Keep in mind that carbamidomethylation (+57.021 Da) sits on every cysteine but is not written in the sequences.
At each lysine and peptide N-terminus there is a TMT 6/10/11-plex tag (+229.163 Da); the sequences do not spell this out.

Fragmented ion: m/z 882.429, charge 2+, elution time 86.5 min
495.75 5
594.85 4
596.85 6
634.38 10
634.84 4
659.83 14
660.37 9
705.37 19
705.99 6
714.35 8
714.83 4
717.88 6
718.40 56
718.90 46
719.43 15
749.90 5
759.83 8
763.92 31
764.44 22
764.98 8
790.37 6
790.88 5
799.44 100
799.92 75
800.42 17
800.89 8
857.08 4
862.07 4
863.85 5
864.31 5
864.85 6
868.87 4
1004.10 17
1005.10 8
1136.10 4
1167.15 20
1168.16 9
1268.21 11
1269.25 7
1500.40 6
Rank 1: VAVEDGGFYTCVAF
Conf.: good
Monoisotopic mass: 1762.8439 Da
Explained intensity: 15%
Species: Homo sapiens
Observed mass: 1762.843 Da
Specificity: one end was not made by the enzyme
Residues the ladder does not order: V1-E4, D5-G7, C11-F14
Fragment annotation: 495.75: y4, 596.85: y5, 857.08: b7, 1004.10: b8, 1005.10: b8 13C, 1136.10: y10, 1167.15: b9, 1168.16: b9 13C, 1268.21: b10, 1269.25: b10 13C

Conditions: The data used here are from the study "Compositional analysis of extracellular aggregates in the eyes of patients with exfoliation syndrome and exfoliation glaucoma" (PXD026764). The biological material was derived from Homo sapiens. The sample: material: lens capsule; fraction: 23% acetonitrile elution step. Proteolysis was carried out with trypsin. For these measurements the instrument was Orbitrap Fusion and fragmentation was done by CID. Fragment masses are of low resolution, good to about 0.5 m/z.